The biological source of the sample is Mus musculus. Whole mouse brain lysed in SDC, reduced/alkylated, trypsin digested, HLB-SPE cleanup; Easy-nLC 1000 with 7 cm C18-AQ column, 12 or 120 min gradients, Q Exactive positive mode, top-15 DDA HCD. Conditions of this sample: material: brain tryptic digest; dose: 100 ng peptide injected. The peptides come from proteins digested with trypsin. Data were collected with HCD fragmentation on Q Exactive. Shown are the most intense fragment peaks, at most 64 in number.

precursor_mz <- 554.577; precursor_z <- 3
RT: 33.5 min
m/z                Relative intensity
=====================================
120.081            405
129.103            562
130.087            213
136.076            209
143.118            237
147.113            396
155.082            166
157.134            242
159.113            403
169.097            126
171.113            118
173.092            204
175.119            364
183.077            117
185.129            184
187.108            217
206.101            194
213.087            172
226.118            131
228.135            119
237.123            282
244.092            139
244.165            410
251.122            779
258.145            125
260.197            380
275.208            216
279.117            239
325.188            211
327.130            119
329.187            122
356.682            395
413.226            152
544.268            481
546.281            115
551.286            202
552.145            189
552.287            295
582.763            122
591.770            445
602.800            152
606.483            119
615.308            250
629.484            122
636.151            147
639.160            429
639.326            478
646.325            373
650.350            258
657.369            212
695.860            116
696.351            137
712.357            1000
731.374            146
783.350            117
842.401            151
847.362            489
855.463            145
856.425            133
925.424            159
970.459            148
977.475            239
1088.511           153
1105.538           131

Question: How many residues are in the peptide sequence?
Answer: Number of residues: 15.

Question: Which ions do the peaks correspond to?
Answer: {"175.119": "y1+", "413.226": "y3+", "544.268": "y4+", "615.308": "y5+", "712.357": "y6+", "356.682": "y6++", "970.459": "y9+", "591.770": "y11++", "279.117": "b2+", "582.763": "y11-H2O++", "251.122": "a2+", "327.130": "internal NPD", "120.081": "Imm-F"}

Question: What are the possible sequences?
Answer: MFSNPDNGSPAMTHR (99%)